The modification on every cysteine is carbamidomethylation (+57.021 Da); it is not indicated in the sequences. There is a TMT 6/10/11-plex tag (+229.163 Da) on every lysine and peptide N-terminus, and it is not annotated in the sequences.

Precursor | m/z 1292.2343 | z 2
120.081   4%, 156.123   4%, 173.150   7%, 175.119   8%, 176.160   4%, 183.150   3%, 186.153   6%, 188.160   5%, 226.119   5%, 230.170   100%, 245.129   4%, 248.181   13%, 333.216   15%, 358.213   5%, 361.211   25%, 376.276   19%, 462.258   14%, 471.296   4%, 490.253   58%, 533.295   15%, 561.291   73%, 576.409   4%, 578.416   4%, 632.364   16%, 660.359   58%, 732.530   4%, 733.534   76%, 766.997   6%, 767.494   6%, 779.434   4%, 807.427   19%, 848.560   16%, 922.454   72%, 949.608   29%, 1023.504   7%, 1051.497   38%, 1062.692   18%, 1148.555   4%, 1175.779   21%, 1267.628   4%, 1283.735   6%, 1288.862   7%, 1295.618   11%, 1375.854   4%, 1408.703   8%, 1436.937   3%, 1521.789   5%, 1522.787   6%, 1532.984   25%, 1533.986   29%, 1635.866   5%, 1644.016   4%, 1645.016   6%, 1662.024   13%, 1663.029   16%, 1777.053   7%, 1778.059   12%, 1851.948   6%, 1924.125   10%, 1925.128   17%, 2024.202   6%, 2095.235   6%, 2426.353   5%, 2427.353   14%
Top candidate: MEAVFDEPFILITDKK
Est. probability: 0.99
Error: -3.8 ppm | Intensity explained: 89% | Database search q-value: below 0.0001 | Precursor neutral mass: 2582.454 Da
Marked peaks: 120.081: immonium F, 230.170: tag ion, 245.129: internal PF, 333.216: a1, 358.213: internal PFI, 361.211: b1, 376.276: y1, 462.258: a2, 471.296: internal PFIL, 490.253: b2, 533.295: a3, 561.291: b3, 632.364: a4, 660.359: b4, 733.534: y2, 766.997: y9++, 767.494: y9++ M+1, 779.434: a5, 807.427: b5, 848.560: y3, 922.454: b6, 949.608: y4, 1023.504: a7, 1051.497: b7, 1062.692: y5, 1148.555: b8, 1175.779: y6, 1267.628: a9, 1283.735: p-NH3++, 1288.862: y7, 1295.618: b9, 1408.703: b10, 1521.789: b11, 1522.787: b11 M+1, 1532.984: y9, 1533.986: y9 M+1, 1644.016: y10-H2O, 1645.016: y10-H2O M+1, 1662.024: y10, 1663.029: y10 M+1, 1777.053: y11, 1778.059: y11 M+1, 1924.125: y12, 1925.128: y12 M+1

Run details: Sample species: Synechococcus elongatus PCC 7942 = FACHB-805. Sample conditions: strain: PCC 7942; method: TMT labelling, nanoLC-MS/MS Q Exactive HF-X, HCD DDA; mixed conditions: uninduced, 2 h induced, 4 h induced degron system (3 replicates each). The proteins underwent trypsin digestion.